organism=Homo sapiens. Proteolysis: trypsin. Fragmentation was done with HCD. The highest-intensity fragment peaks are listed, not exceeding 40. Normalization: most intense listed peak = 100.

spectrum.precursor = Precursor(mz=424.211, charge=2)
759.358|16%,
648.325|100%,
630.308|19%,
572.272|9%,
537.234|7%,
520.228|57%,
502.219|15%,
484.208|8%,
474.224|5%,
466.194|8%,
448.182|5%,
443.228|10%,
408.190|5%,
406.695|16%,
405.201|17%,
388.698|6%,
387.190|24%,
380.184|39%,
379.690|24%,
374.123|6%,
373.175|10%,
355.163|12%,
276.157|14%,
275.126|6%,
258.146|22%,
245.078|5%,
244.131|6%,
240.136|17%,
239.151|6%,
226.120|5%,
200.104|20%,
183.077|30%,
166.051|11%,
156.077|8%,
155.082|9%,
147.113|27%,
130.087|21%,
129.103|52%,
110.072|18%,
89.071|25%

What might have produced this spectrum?
* AQKDEEK [firm, 99%]

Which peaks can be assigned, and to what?
y1 (147.113), y2 (276.157), y3 (405.201), y4 (520.228), y5 (648.325), y6++ (388.698), b2 (200.104), b4 (443.228), b5 (572.272), y1-H2O (129.103), y1-NH3 (130.087), y2-H2O (258.146), y3-H2O (387.190), y4-H2O (502.219), y5-H2O (630.308), y6-NH3 (759.358), y6-H2O++ (379.690), y6-NH3++ (380.184), b2-NH3 (183.077), internal KD (244.131), internal DE (245.078), internal KDE-H2O (355.163), internal KDE (373.175), internal DEE (374.123)

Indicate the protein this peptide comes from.
Tropomyosin alpha-1 chain (TPM1, P09493), residues 134 to 140.

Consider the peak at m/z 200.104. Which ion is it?
m/z 200.104 = b2; the first 2 residues (AQ), charge 1+.

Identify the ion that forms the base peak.
m/z 648.325 represents y5, namely the last 5 residues (KDEEK), charge 1+.

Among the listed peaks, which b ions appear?
b2, b4 and b5.